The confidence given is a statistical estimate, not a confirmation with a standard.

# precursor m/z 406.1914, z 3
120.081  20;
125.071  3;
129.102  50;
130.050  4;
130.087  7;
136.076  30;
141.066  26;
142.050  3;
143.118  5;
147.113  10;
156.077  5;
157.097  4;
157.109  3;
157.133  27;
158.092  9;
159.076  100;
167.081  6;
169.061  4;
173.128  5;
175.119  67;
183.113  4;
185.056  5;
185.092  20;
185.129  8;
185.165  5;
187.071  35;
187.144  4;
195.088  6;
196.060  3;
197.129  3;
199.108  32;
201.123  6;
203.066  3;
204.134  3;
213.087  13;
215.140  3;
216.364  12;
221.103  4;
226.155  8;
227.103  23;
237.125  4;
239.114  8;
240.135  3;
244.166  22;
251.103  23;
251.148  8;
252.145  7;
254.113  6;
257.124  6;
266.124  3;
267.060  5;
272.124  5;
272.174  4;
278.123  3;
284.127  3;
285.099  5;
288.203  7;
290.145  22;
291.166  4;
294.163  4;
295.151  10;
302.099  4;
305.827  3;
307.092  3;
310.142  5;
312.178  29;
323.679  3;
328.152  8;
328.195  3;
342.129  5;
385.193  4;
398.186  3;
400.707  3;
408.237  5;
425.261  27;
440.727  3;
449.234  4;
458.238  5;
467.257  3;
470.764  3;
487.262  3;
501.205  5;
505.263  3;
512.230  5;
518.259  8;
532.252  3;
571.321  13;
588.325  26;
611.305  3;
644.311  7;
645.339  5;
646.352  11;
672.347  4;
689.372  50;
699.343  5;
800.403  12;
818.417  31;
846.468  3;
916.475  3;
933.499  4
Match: DADPETYLHR
Certainty: 99%
Modifications: none; Molecular formula: C52H77N15O19; Calculated mass: 1215.5520 Da; Mass error: +0.3 ppm; Intensity explained: 54%; Bonds covered: 8 of 9; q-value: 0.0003; From protein: RNA helicase (AA0117_g8941, A0A177DBL2); Residues: 397-406
Fragment ions: a2 = 159.076 | y1 = 175.119 | y5 = 689.372 | b2 = 187.071 | PE-CO internal = 199.108 | y6 = 818.417 | immonium Y = 136.076 | y2 = 312.178 | y3 = 425.261 | y4 = 588.325 | PE internal = 227.103 | DP-CO internal = 185.092 | DP internal = 213.087 | y6-H2O = 800.403 | y2-NH3 = 295.151 | y1-NH3 = 158.092 | PET internal = 328.152 | LH internal = 251.148 | y3-NH3 = 408.237 | PET-H2O internal = 310.142 | y7^2 = 458.238 | DPE internal = 342.129 | b2-H2O = 169.061 | b3 = 302.099 | y5-NH3 = 672.347 | y7-H2O^2 = 449.234 | y6-H2O^2 = 400.707 | ADP internal = 284.127 | y7^3 = 305.827 | y1-H2O = 157.109

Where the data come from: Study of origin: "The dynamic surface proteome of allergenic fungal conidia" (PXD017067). Conditions of this sample: organism: Alternaria alternata; material: resting conidia. Peptides were generated by digestion with trypsin. Measurements were performed with Q Exactive as the instrument.